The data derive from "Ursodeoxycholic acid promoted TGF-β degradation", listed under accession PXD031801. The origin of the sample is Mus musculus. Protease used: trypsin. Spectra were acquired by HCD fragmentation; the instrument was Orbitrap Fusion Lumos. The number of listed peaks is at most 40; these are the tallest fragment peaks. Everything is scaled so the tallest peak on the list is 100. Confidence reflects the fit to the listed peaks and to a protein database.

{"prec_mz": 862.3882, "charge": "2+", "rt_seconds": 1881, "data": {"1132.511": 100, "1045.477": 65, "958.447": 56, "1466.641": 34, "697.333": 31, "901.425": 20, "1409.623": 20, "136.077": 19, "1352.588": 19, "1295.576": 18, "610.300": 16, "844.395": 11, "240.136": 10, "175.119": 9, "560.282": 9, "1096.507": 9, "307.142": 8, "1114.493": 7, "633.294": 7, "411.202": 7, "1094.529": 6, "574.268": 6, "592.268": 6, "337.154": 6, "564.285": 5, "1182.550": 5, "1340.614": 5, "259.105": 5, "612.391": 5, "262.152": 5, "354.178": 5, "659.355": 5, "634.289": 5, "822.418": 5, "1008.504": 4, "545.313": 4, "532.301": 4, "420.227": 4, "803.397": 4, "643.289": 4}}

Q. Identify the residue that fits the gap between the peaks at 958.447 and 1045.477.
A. They sit 87.030 apart, and that matches serine (S) (residue mass 87.032).

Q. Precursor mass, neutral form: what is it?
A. The expression (m/z − 1.00728) × 2 evaluates to 1722.762 Da.

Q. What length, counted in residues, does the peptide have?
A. The peptide has 19 residues.

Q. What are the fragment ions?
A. y1 +R at 175.12, y2 +S at 262.15, y6 at 610.30, y7 +S at 697.33, y8 +F at 844.40, y9 +G at 901.43, y10 +G at 958.45, y11 +S at 1045.48, y12 +S at 1132.51, y13 +Y at 1295.58, y14 +G at 1352.59, y15 +G at 1409.62, y16 +G at 1466.64, b13 at 1114.49, b3-H2O at 240.14, b5-H2O at 354.18, b6-H2O at 411.20, b7-H2O at 574.27, imm(Y) at 136.08

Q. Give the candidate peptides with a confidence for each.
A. GSLGGGYSSGGFSGGSFSR (99%)

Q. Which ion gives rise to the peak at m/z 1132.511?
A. m/z 1132.511, ion y12, the last 12 residues (SSGGFSGGSFSR), charge 1+.